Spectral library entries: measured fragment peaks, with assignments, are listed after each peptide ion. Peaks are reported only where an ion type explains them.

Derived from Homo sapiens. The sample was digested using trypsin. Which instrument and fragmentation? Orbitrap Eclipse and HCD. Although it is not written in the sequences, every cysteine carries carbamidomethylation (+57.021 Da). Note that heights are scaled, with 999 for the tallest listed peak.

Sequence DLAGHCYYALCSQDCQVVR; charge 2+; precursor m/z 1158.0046
167.092 = 193 <int(GH-CO)>
175.118 = 465 <y1>
195.085 = 160 <int(GH)>
201.124 = 280 <a2>
298.094 = 132 <int(HC)>
355.117 = 123 <int(GHC)>
373.252 = 121 <y3>
404.121 = 111 <int(QDC)>
466.241 = 517 <a5>
494.239 = 559 <b5>
626.268 = 237 <a6>
654.269 = 574 <b6>
661.344 = 869 <y5>
776.370 = 241 <y6>
789.329 = 130 <a7>
817.326 = 337 <b7>
904.420 = 169 <y7>
979.916 = 349 <y15^2>
980.411 = 582 <b8>
991.455 = 424 <y8>
1043.952 = 285 <y17^2>
1051.425 = 405 <b9>
1100.482 = 138 <y18^2>
1148.984 = 182 <precursor-H2O^2>
1149.489 = 329 <precursor-NH3^2>
1151.489 = 921 <y9>
1164.502 = 270 <b10>
1264.569 = 790 <y10>
1335.601 = 999 <y11>
1498.671 = 724 <y12>
1654.661 = 183 <b14>
1661.714 = 663 <y13>
1821.741 = 801 <y14>
Chance of being right: 99%

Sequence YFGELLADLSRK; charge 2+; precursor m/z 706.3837
120.080 = 780 <imm(F)>
129.102 = 199 <y1-H2O>
136.075 = 819 <imm(Y)>
147.113 = 174 <y1>
201.122 = 141 <int(LS)>
283.144 = 869 <a2>
300.156 = 217 <int(GEL)>
311.139 = 360 <b2>
334.142 = 195 <int(FGE)>
368.157 = 181 <b3>
497.212 = 137 <b4>
503.331 = 426 <y4>
551.322 = 219 <y10^2>
618.357 = 284 <y5>
689.388 = 910 <y6>
697.875 = 119 <precursor-NH3^2>
802.478 = 596 <y7>
915.568 = 502 <y8>
1044.605 = 193 <y9>
1101.629 = 999 <y10>
Chance of being right: 99%

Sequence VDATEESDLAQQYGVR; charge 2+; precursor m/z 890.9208
173.092 = 76 <int(AT)>
175.118 = 213 <y1>
187.072 = 42 <int(DA)>
187.108 = 79 <a2>
203.100 = 58 <int(TE-CO)>
213.087 = 60 <int(TE-H2O)>
215.102 = 374 <b2>
231.097 = 140 <int(TE)>
270.107 = 148 <int(DAT-H2O)>
274.185 = 58 <y2>
286.139 = 238 <b3>
288.121 = 108 <int(DAT)>
331.209 = 389 <y3>
360.141 = 96 <int(TEE)>
369.178 = 154 <b4-H2O>
387.184 = 155 <b4>
417.159 = 88 <int(DATE)>
494.270 = 291 <y4>
498.219 = 159 <b5-H2O>
516.232 = 85 <b5>
605.301 = 68 <y5-NH3>
622.329 = 400 <y5>
627.263 = 113 <b6-H2O>
645.274 = 85 <b6>
750.388 = 553 <y6>
804.402 = 70 <y7-NH3>
821.425 = 812 <y7>
934.510 = 571 <y8>
960.410 = 101 <b9>
1031.454 = 93 <b10>
1049.533 = 465 <y9>
1136.566 = 999 <y10>
1265.603 = 822 <y11>
1376.629 = 119 <y12-H2O>
1394.649 = 458 <y12>
1495.704 = 181 <y13>
Chance of being right: 99%